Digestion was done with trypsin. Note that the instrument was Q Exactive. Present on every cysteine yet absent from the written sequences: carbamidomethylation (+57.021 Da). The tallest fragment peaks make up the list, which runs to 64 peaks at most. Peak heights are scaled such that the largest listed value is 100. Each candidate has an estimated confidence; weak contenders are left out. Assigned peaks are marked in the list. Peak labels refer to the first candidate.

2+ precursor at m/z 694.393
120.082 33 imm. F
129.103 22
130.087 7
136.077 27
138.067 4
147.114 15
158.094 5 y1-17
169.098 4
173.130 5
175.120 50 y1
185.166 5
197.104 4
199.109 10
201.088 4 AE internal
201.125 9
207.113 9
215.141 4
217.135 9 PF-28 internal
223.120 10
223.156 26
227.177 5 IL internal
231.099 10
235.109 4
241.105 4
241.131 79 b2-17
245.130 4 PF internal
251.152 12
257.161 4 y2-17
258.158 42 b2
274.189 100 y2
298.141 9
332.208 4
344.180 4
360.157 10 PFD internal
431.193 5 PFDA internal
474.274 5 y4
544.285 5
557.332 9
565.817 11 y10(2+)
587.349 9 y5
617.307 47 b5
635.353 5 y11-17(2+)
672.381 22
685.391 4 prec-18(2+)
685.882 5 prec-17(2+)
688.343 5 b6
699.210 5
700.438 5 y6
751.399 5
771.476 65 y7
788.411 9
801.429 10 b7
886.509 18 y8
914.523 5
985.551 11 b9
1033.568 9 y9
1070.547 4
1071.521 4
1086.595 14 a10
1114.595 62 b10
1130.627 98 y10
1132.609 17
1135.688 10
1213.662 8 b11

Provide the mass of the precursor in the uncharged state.
1386.771 Da, obtained as 2 × (m/z − 1.00728).

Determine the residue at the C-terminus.
Arginine, symbol R.

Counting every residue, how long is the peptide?
12 amino acid residues.

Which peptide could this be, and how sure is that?
TRPFDAILAEVR
Confidence in the match: 99%
Could also be: none close

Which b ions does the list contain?
b2, b5, b6, b7, b9, b10 and b11.